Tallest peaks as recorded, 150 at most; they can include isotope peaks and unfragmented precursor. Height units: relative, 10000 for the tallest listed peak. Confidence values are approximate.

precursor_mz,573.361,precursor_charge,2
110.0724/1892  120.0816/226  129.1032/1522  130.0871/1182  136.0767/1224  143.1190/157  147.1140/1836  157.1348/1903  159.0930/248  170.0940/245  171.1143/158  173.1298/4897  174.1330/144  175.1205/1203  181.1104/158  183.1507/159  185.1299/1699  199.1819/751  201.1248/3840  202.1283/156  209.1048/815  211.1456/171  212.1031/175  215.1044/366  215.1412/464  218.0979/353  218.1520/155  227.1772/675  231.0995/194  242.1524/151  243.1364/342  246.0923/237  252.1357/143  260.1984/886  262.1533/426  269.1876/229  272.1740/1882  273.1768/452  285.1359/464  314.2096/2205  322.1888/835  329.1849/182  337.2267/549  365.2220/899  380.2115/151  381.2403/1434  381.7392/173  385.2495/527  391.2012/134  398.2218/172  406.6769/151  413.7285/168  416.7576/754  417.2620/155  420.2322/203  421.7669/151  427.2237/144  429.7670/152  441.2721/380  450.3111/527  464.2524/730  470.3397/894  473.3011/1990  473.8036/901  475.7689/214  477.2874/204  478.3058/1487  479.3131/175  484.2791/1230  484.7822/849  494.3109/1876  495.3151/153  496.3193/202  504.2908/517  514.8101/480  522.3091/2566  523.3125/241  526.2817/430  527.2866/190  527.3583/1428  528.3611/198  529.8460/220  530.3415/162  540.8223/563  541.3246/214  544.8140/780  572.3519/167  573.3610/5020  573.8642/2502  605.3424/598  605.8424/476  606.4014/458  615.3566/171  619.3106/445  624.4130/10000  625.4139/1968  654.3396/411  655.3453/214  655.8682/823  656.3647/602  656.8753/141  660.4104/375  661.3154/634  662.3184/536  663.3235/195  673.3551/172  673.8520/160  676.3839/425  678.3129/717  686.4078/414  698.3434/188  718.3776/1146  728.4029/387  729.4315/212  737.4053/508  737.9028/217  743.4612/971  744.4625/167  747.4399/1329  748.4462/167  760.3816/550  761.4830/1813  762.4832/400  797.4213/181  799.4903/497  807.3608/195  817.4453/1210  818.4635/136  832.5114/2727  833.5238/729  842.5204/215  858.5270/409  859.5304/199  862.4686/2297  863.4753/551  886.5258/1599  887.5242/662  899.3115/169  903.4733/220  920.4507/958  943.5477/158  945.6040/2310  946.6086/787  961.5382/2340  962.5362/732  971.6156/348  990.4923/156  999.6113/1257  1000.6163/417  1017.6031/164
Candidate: SLLAHPGPLLK - almost certain, 99%
Formula: C54H92N14O13
Theoretical neutral mass: 1144.6968 Da
Explained intensity: 64%
Protein: Killer cell immunoglobulin-like receptor 3DL2 (KIR3DL2, P43630)
Measured neutral mass: 1144.707 Da
Residues whose order the peaks leave open: P8-L9
Marked peaks:
imm H	110.0724
y1-H2O	129.1032
y1-NH3	130.0871
y1	147.1140
internal LA-CO	157.1348
a2	173.1298
a2+i	174.1330
internal AH-CO	181.1104
internal PL-CO	183.1507
internal LA	185.1299
internal LL-CO	199.1819
b2	201.1248
b2+i	202.1283
internal AH	209.1048
internal PL	211.1456
internal LL	227.1772
internal PGP	252.1357
y2	260.1984
b3	314.2096
internal LAH	322.1888
internal PGPL	365.2220
y7^2	381.2403
y7^2+i	381.7392
b4	385.2495
y8^2	416.7576
y8^2+i	417.2620
y4	470.3397
y9^2	473.3011
y9^2+i	473.8036
internal PGPLL	478.3058
internal PGPLL+i	479.3131
a5	494.3109
a5+i	495.3151
b5-H2O	504.2908
b5	522.3091
b5+i	523.3125
y5	527.3583
y5+i	528.3611
y10^2	529.8460
precursor^2	573.3610
precursor^2+i	573.8642
y6	624.4130
y6+i	625.4139
b7	676.3839
y7	761.4830
y7+i	762.4832
y8	832.5114
a9	858.5270
a9+i	859.5304
b9	886.5258
b9+i	887.5242
y9	945.6040
y9+i	946.6086
a10	971.6156
b10	999.6113
b10+i	1000.6163

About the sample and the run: This one is from Homo sapiens. MS/MS fragmentation: HCD.